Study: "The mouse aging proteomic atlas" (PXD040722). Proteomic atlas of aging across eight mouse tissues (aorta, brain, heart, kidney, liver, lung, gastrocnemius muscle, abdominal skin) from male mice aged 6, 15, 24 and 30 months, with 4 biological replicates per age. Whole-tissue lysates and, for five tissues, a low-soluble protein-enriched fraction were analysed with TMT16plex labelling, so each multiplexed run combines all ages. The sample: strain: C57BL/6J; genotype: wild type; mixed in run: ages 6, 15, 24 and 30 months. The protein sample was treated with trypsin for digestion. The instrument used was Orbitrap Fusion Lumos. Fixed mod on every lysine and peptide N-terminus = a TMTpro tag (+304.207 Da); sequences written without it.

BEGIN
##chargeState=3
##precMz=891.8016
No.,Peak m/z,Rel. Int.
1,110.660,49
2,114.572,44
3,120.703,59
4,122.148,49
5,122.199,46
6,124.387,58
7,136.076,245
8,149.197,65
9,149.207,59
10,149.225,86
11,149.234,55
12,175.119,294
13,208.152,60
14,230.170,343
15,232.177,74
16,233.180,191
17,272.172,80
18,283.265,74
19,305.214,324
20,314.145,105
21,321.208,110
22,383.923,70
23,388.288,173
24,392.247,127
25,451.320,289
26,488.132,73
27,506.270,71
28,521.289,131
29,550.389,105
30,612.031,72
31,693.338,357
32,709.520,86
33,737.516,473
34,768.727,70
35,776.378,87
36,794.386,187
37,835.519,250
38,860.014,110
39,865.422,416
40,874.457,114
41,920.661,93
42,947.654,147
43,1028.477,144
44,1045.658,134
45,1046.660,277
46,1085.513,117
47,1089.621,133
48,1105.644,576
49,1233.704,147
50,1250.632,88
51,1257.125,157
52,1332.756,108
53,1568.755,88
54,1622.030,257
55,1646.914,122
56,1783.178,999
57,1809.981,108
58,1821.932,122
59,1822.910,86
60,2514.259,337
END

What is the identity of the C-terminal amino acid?
Arginine (R)

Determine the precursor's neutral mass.
The calculation (m/z − 1.00728) × 3 returns 2672.383 Da.

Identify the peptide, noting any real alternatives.
SEGDTAYGQQVQPNTWKR - 99%

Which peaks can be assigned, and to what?
- 1105.644: y6+
- 865.422: b6+
- 693.338: b4+
- 305.214: cleaved tag
- 175.119: y1+
- 136.076: immonium Y
- 794.386: b5+
- 1233.704: y7+
- 1028.477: b7+
- 521.289: b2+
- 392.247: b1+
- 1085.513: b8+
- 314.145: int(GQQ)
- 1568.755: b12+
- 776.378: b5-H2O+

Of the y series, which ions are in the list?
y1, y6 and y7.

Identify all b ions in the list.
b1, b2, b4, b5, b6, b7, b8 and b12.

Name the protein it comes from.
Lipoma-preferred partner homolog (Lpp, Q8BFW7), residues 312 to 329.

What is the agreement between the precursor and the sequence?
The mass error is +1.0 ppm, as the calculated m/z is 891.8007.